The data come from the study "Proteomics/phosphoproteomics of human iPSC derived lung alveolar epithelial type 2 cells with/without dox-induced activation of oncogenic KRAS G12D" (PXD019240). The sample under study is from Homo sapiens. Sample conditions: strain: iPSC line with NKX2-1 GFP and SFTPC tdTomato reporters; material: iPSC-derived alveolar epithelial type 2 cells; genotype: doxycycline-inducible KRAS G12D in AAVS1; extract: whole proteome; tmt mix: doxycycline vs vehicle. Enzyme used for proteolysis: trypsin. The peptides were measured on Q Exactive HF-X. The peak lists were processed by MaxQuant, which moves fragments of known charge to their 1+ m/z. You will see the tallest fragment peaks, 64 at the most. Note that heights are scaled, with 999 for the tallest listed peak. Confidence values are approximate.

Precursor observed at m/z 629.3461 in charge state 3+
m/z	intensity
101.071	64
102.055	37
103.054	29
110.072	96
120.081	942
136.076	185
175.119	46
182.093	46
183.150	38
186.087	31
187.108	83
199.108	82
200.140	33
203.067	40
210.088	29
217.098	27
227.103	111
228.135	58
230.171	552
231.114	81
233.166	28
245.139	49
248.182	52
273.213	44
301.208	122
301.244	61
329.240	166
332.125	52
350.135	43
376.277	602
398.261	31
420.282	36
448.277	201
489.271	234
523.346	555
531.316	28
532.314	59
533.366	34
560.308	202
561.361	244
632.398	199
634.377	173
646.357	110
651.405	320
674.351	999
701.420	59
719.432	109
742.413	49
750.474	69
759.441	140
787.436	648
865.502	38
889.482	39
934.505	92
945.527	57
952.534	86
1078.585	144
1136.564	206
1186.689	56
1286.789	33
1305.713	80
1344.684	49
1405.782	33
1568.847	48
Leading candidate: (tmt)-VC(cam)ANLFSDVQFK(tmt) (prob. 0.99)
PTMs: a TMT 6/10/11-plex tag on the N-terminus, carbamidomethylation on C2 and a TMT 6/10/11-plex tag on K12; Precursor mass error: -0.5 ppm; Explained intensity: 71%; Cleavages seen: 11 of 11; Source protein: X-ray repair cross-complementing protein 6 (XRCC6, P12956); Residues: 149-160; Protein's organism: Homo sapiens; Neutral mass: 1885.016 Da
Explained peaks: [(101.071, "imm(Q)"), (120.081, "imm(F)"), (186.087, "internal AN"), (200.140, "internal NL-CO"), (203.067, "internal SD"), (228.135, "internal NL"), (230.171, "whole tag"), (301.244, "a1"), (329.240, "b1"), (332.125, "internal FSD-H2O"), (350.135, "internal FSD"), (376.277, "y1"), (489.271, "b2"), (523.346, "y2"), (532.314, "a3"), (560.308, "b3"), (634.377, "y3-NH3"), (646.357, "a4"), (651.405, "y3"), (674.351, "b4"), (750.474, "y4"), (759.441, "a5"), (787.436, "b5"), (865.502, "y5"), (934.505, "b6"), (952.534, "y6"), (1136.564, "b8")]